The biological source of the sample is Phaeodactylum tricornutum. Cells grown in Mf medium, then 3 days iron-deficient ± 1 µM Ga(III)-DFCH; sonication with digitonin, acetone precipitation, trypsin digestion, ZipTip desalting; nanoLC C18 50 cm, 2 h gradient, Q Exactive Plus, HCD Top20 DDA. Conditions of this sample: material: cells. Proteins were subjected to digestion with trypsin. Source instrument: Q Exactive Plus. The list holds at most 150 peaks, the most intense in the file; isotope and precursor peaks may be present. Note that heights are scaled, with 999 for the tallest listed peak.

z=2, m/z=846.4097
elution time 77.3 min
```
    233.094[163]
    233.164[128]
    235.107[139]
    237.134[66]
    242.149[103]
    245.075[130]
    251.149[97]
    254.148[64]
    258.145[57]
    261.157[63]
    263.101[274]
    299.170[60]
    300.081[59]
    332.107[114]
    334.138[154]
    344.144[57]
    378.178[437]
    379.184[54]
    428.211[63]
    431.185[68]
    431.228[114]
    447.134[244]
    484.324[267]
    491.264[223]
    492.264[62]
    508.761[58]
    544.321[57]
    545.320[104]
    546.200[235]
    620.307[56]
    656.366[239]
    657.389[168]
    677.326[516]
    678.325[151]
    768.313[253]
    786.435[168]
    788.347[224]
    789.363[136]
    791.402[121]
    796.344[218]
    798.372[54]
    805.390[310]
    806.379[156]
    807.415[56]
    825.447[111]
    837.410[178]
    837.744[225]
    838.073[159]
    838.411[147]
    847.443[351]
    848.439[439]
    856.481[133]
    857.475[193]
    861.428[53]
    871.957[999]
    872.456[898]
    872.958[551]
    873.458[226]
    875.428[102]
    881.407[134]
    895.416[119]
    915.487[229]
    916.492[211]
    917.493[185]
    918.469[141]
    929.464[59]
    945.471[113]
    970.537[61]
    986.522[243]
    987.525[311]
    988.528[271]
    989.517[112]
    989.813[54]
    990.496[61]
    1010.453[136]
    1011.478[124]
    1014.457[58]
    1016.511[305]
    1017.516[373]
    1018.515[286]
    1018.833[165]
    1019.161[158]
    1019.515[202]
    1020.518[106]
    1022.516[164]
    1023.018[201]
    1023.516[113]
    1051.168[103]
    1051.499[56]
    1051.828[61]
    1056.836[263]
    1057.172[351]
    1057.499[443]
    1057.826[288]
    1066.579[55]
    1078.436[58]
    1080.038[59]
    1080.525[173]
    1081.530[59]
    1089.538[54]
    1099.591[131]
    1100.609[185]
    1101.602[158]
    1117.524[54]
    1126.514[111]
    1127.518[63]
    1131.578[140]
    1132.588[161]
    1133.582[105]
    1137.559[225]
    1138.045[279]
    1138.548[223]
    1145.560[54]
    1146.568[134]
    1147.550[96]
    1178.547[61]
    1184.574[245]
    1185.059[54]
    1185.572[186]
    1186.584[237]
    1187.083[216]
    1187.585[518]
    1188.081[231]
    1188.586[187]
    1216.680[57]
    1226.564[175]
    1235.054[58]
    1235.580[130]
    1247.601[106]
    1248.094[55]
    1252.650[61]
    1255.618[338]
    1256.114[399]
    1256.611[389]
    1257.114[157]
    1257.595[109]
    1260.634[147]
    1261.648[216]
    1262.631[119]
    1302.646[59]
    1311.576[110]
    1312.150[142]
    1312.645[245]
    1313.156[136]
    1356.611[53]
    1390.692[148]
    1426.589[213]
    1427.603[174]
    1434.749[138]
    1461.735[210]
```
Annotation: 431.23 y4+, 544.32 y5+ +I, 657.39 y6+ +L, 786.44 y7+ +E, 915.49 y8+ +E, 986.52 y9+ +A, 1099.59 y10+ +L, 233.09 b2+ +TM, 837.41 p-H2O++, 916.49 y8+ isotope, 917.49 y8+ 2nd isotope
Likeliest peptide: TMAEC[Carbamidomethyl]LAEELINAAR (prob. 90%)
Modifications: carbamidomethylation on C5
Explained intensity: 7%
Cleavages seen: 8 of 14
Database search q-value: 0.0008
Organism: Phaeodactylum tricornutum
Precursor neutral mass: 1690.805 Da
Order not fixed by the main ion series: T1-M2, A3-C5, N12-R15